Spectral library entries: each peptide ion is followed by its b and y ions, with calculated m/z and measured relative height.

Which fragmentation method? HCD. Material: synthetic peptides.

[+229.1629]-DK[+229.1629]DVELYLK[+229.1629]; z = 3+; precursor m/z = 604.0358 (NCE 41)
```
345.197  11 b1;
351.731  2 b2(2+);
376.276  41 y1;
409.245  100 b3(2+);
458.779  12 b4(2+);
489.360  29 y2;
523.300  76 b5(2+);
579.842  33 b6(2+);
652.423  27 y3;
661.374  28 b7(2+);
717.916  4 b8(2+);
733.455  14 y8(2+);
765.507  17 y4;
817.482  14 b3;
894.550  10 y5;
916.550  3 b4;
993.618  11 y6;
1045.593  15 b5;
1108.645  4 y7;
1158.677  6 b6;
1321.740  6 b7
```

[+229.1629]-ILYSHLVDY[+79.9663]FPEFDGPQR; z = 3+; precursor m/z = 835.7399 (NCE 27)
```
175.119  5 y1;
303.178  1 y2;
343.254  4 b1;
400.230  3 y3;
422.250  100 b5(2+);
456.338  3 b2;
457.252  68 y4;
473.225  11 y8(2+);
478.792  85 b6(2+);
528.326  57 b7(2+);
546.759  4 y9(2+);
572.279  6 y5;
585.840  57 b8(2+);
619.402  5 b3;
706.434  16 b4;
707.354  100 b9(2+);
719.347  12 y6;
775.322  3 y12(2+);
780.889  58 b10(2+);
831.864  2 y13(2+);
843.493  18 b5;
848.390  5 y7;
893.936  11 b12(2+);
900.393  2 y14(2+);
943.909  2 y15(2+);
945.442  76 y8;
956.577  7 b6;
967.471  3 b13(2+);
1024.984  19 b14(2+);
1053.495  2 b15(2+);
1055.645  6 b7;
1092.511  16 y9;
1335.541  9 y10;
1413.702  2 b9;
1450.568  26 y11;
1549.636  15 y12;
1560.770  3 b10;
1662.720  1 y13
```

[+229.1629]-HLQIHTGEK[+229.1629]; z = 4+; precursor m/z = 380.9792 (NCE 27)
```
184.118  33 b1(2+);
240.660  5 b2(2+);
286.843  23 b5(3+);
304.690  29 b3(2+);
320.526  19 b6(3+);
332.197  13 y4(2+);
339.533  12 b7(3+);
361.232  9 b4(2+);
367.229  100 b1;
376.276  94 y1;
382.547  21 b8(3+);
400.727  22 y5(2+);
429.761  28 b5(2+);
457.269  15 y6(2+);
480.313  17 b2;
505.318  59 y2;
508.796  6 b7(2+);
521.298  16 y7(2+);
562.340  82 y3;
577.840  9 y8(2+);
608.372  24 b3;
663.387  21 y4;
721.456  36 b4
```

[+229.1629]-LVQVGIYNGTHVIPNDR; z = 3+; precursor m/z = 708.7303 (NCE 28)
```
175.119  30 y1;
343.254  12 b1;
425.730  45 y7(2+);
442.323  7 b2;
476.254  6 y8(2+);
501.242  100 y4;
504.765  22 y9(2+);
561.786  18 y10(2+);
570.381  17 b3;
614.326  62 y5;
643.318  17 y11(2+);
669.450  11 b4;
699.860  9 y12(2+);
706.398  74 b11(2+);
713.394  56 y6;
726.471  39 b5;
728.371  9 y13(2+);
755.933  74 b12(2+);
812.475  74 b13(2+);
839.555  41 b6;
850.453  37 y7;
891.468  7 y16(2+);
951.501  7 y8;
975.536  25 b16(2+);
1002.619  11 b7;
1008.522  16 y9;
1116.661  6 b8;
1122.565  11 y10;
1173.683  5 b9;
1274.731  21 b10;
1285.628  9 y11
```

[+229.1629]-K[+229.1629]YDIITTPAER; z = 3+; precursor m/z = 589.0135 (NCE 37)
```
175.119  25 y1;
236.629  2 y4(2+);
294.218  6 b1(2+);
375.749  3 b2(2+);
433.263  100 b3(2+);
472.251  10 y4;
489.805  18 b4(2+);
546.347  16 b5(2+);
573.299  5 y5;
587.428  1 b1;
596.871  11 b6(2+);
647.395  11 b7(2+);
674.347  15 y6;
731.440  4 b9(2+);
787.431  11 y7;
795.961  6 b10(2+);
865.518  5 b3;
900.515  24 y8;
978.602  2 b4;
1015.542  3 y9;
1091.687  2 b5;
1178.605  5 y10
```

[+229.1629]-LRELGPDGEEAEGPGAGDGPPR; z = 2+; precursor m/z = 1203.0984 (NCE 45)
```
175.119  14 y1;
272.172  7 y2;
343.254  12 b1;
369.224  9 y3;
426.246  100 y4;
499.355  8 b2;
628.398  7 b3;
698.867  2 b11(2+);
741.482  2 b4;
798.503  2 b5;
823.406  2 y9;
880.427  9 y10;
895.556  2 b6;
1010.583  32 b7;
1067.605  2 b8;
1080.507  4 y12;
1196.647  3 b9;
1325.690  3 b10;
1395.614  7 y15;
1525.770  2 b12
```

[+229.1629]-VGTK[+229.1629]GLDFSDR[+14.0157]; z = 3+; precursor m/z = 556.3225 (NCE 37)
```
189.135  100 y1;
304.162  2 y2;
329.239  16 b1;
386.260  4 b2;
391.194  2 y3;
422.786  9 b4(2+);
451.297  6 b5(2+);
487.308  3 b3;
507.839  8 b6(2+);
538.262  42 y4;
565.353  72 b7(2+);
590.830  3 y8(2+);
638.887  7 b8(2+);
641.354  4 y9(2+);
653.289  4 y5;
669.864  25 y10(2+);
682.403  6 b9(2+);
739.916  41 b10(2+);
766.373  2 y6;
823.394  5 y7;
1338.721  1 y10
```

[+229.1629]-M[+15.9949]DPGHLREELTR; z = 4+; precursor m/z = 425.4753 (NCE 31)
```
175.119  6 y1;
276.167  3 y2;
351.865  27 y8(3+);
370.872  6 y9(3+);
377.206  3 b1;
389.251  4 y3;
402.222  7 y6(2+);
403.223  100 y10(3+);
458.764  35 y7(2+);
492.233  40 b2;
518.293  4 y4;
527.294  42 y8(2+);
555.804  88 y9(2+);
604.331  8 y10(2+);
646.307  3 b4;
647.336  4 y5
```

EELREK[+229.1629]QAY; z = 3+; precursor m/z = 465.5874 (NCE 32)
```
182.081  100 y1;
253.118  24 y2;
259.092  5 b2;
507.793  44 b6(2+);
512.293  27 y6(2+);
568.835  75 y7(2+);
571.822  45 b7(2+);
607.341  24 b8(2+);
633.356  27 y8(2+);
867.477  5 y5
```

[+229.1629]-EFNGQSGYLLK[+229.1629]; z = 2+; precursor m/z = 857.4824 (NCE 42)
```
359.213  100 b1;
376.276  84 y1;
489.360  43 y2;
506.281  32 b2;
602.444  22 y3;
620.324  28 b3;
677.346  20 b4;
765.507  6 y4;
805.404  23 b5;
822.529  11 y5;
892.436  13 b6;
909.561  11 y6;
949.458  26 b7;
1094.641  4 y8;
1112.521  16 b8;
1225.605  6 b9;
1338.689  3 b10;
1355.752  2 y10
```

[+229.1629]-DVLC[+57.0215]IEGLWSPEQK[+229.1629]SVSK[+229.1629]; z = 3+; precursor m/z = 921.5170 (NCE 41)
```
345.197  100 b1;
376.276  22 y1;
444.266  67 b2;
463.308  29 y2;
503.837  8 y5(2+);
557.350  53 b3;
562.376  12 y3;
567.866  10 y6(2+);
632.387  2 y7(2+);
649.408  27 y4;
680.914  31 y8(2+);
717.380  66 b4;
724.430  12 y9(2+);
817.469  6 y10(2+);
830.464  21 b5;
902.522  3 y12(2+);
959.507  21 b6;
967.043  1 y13(2+);
1006.666  5 y5;
1016.528  34 b7;
1103.601  2 y15(2+);
1129.612  20 b8;
1134.725  4 y6;
1315.692  2 b9;
1360.820  9 y8;
1402.724  3 b10;
1447.852  6 y9;
1633.931  1 y10
```

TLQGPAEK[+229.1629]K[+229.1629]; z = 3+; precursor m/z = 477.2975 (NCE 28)
```
215.139  13 b2;
343.198  3 b3;
367.270  12 y2(2+);
376.276  8 y1;
431.792  9 y3(2+);
467.310  4 y4(2+);
515.837  44 y5(2+);
544.347  100 y6(2+);
608.377  58 y7(2+)
```

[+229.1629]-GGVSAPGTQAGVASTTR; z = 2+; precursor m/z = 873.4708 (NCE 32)
```
175.119  15 y1;
276.167  3 y2;
287.192  11 b1;
344.213  11 b2;
377.214  4 y3;
443.282  42 b3;
464.246  6 y4;
530.314  47 b4;
535.283  11 y5;
601.351  100 b5;
608.818  3 y13(2+);
691.373  8 y7;
755.425  5 b7;
762.410  11 y8;
856.473  10 b8;
890.469  7 y9;
984.531  9 b9;
991.517  4 y10;
1048.538  6 y11;
1055.568  7 b10;
1112.590  4 b11;
1145.591  76 y12;
1211.658  7 b12;
1216.628  12 y13;
1282.695  5 b13;
1303.660  23 y14;
1369.727  4 b14;
1459.750  3 y16
```